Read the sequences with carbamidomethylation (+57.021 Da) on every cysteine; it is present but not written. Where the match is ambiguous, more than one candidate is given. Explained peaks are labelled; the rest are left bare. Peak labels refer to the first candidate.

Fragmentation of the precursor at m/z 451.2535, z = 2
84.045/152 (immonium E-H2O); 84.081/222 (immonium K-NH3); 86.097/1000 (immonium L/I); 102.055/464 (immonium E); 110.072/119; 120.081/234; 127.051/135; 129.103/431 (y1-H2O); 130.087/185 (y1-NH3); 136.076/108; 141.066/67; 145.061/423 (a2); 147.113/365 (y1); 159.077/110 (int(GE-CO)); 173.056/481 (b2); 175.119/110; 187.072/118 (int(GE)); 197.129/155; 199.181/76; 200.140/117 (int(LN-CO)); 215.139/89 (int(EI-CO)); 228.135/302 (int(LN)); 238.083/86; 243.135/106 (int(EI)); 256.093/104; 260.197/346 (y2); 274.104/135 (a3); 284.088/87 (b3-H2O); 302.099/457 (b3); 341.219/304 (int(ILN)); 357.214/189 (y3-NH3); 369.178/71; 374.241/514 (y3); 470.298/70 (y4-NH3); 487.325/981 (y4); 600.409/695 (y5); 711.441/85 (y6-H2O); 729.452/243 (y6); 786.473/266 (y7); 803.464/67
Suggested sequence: N[Deamidated]GEILNLK
Posterior probability: 99%
Also possible: nothing close
PTMs: deamidation on N1 | Formula: C39H68N10O14 | Precursor error: +0.9 ppm | Explained intensity: 87%

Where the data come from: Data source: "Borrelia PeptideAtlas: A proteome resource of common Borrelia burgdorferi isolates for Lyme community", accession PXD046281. The sample under study is from Borreliella burgdorferi.